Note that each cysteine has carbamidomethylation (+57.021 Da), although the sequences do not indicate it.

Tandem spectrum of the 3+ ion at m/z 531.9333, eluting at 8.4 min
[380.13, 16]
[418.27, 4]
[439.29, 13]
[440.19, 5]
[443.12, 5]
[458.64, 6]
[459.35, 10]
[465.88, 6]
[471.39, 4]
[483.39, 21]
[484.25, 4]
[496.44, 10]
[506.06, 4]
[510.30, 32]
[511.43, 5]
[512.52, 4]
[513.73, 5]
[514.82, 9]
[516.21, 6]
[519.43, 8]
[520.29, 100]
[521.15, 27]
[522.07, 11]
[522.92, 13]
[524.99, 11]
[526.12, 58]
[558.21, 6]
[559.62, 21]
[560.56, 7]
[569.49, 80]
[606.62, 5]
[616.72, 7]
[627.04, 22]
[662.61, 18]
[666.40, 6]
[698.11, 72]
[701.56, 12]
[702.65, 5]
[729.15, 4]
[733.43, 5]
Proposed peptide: QAAADGDRNHVNVAR
Estimated confidence: very high
Molecular formula: C63H104N26O23 | Calculated mass: 1592.7768 Da | Precursor error: +0.8 ppm | Intensity explained: 50% | Protein: Tetratricopeptide TPR_2 repeat protein (Amuc_0610, B2UPH0) | Species: Akkermansia muciniphila | Stretches of unproven order: G6-D7, R8-H10, N12-R15
Peak assignments: 459.35: y4+ | 558.21: y5+ | 483.39: y8++ | 569.49: y10++ | 380.13: y10+++ | 627.04: y11++ | 662.61: y12++ | 698.11: y13++ | 733.43: y14++ | 439.29: b5-H2O+ | 701.56: b14-H2O++ | 526.12: p-H2O+++

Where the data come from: Species: Akkermansia muciniphila ATCC BAA-835. Cell pellets lysed in SDS/DTT buffer by sonication; 40 µg protein run on a Bis-Tris gel, each lane cut into 3 slices, in-gel trypsin digestion; nLC-MS/MS on LTQ-Orbitrap XL, MaxQuant label-free quantification. The protease used was trypsin. Tandem mass spectra were obtained by CID. MS2 resolution: low (0.5 m/z tolerance).